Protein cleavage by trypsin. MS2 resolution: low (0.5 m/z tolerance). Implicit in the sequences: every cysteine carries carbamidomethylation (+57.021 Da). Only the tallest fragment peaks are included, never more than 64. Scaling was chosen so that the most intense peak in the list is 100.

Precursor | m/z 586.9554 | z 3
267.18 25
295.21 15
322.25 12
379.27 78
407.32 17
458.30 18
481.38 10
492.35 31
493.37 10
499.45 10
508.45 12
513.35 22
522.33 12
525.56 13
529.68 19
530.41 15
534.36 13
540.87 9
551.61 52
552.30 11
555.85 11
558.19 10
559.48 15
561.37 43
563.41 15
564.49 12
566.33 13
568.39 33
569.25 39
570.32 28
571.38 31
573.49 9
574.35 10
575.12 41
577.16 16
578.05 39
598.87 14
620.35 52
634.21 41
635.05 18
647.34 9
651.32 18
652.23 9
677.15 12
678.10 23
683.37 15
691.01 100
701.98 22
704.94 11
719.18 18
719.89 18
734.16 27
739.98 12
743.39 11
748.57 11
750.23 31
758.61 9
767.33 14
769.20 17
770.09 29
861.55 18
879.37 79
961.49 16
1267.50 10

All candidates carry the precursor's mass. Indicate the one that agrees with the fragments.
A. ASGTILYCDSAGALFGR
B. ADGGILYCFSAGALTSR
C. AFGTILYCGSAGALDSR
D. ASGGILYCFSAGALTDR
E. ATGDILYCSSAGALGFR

Select E (ATGDILYCSSAGALGFR). Matches (b and y ions) = 6 for A, 1 for B, 2 for C, 3 for D and 12 for E.

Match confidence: very high, 99%
Assignments: 322.25 (y2 +FR), 379.27 (y3 +G), 492.35 (y4 +L), 563.41 (y5 +A), 620.35 (y6 +G), 513.35 (y10 2+), 651.32 (y12 2+ +LY), 458.30 (b5), 571.38 (b6 +L), 598.87 (b12 2+), 634.21 (b13 2+ +A), 691.01 (b14 2+ +L), 561.37 (b11-H2O 2+), 493.37 (y4 isotope)